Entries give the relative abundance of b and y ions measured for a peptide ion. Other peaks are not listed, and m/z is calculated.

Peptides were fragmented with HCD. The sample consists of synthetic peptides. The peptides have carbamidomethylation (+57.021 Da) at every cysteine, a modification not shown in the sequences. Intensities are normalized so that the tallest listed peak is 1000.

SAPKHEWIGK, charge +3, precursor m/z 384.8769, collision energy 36
204.134 | 1000 "y_2"
159.076 | 384 "b_2"
769.399 | 340 "y_6"
147.113 | 335 "y_1"
503.298 | 276 "y_4"
317.218 | 269 "y_3"
632.340 | 187 "y_5"
385.203 | 176 "y_6²⁺"
650.326 | 46 "b_6"
497.777 | 42 "y_8²⁺"
449.251 | 41 "y_7²⁺"

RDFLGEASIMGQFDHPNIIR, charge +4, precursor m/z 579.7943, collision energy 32
664.332 | 1000 "y_11²⁺"
598.812 | 880 "y_10²⁺"
612.383 | 527 "y_5"
718.352 | 494 "b_6"
876.421 | 281 "b_8"
589.309 | 257 "b_5"
749.442 | 238 "y_6"
789.389 | 209 "b_7"
532.288 | 193 "b_4"
764.390 | 160 "y_13²⁺"
720.874 | 155 "y_12²⁺"
175.119 | 155 "y_1"
506.272 | 129 "y_8²⁺"
989.505 | 128 "b_9"
864.469 | 117 "y_7"
570.301 | 95 "y_9²⁺"
419.204 | 92 "b_3"
375.224 | 89 "y_6²⁺"
633.324 | 85 "y_17³⁺"
1011.537 | 79 "y_8"
288.203 | 65 "y_2"
438.714 | 61 "b_8²⁺"
799.909 | 51 "y_14²⁺"
359.680 | 41 "b_6²⁺"
1196.617 | 35 "y_10"
432.738 | 34 "y_7²⁺"
395.198 | 33 "b_7²⁺"
515.330 | 32 "y_4"
443.224 | 27 "y_11³⁺"
272.135 | 23 "b_2"
401.287 | 12 "y_3"
306.695 | 10 "y_5²⁺"
1327.658 | 9 "y_11"

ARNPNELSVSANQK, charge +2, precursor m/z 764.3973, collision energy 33
1253.623 | 1000 "b_12"
981.511 | 994 "b_9"
547.283 | 876 "y_5"
1139.580 | 861 "b_11"
682.327 | 735 "b_6"
795.411 | 725 "b_7"
389.214 | 689 "y_3"
882.443 | 591 "b_8"
1068.543 | 581 "b_10"
147.113 | 494 "y_1"
275.171 | 420 "y_2"
342.188 | 420 "b_3"
733.384 | 417 "y_7"
460.251 | 305 "y_4"
1381.682 | 289 "b_13"
228.146 | 282 "b_2"
691.345 | 275 "b_13²⁺"
646.352 | 209 "y_6"
1186.606 | 201 "y_11"
846.468 | 194 "y_8"
553.284 | 193 "b_5"
441.725 | 173 "b_8²⁺"
1300.649 | 125 "y_12"
534.775 | 121 "b_10²⁺"
627.315 | 63 "b_12²⁺"
491.259 | 59 "b_9²⁺"
398.209 | 49 "b_7²⁺"
975.511 | 46 "y_9"
593.807 | 38 "y_11²⁺"
1089.553 | 32 "y_10"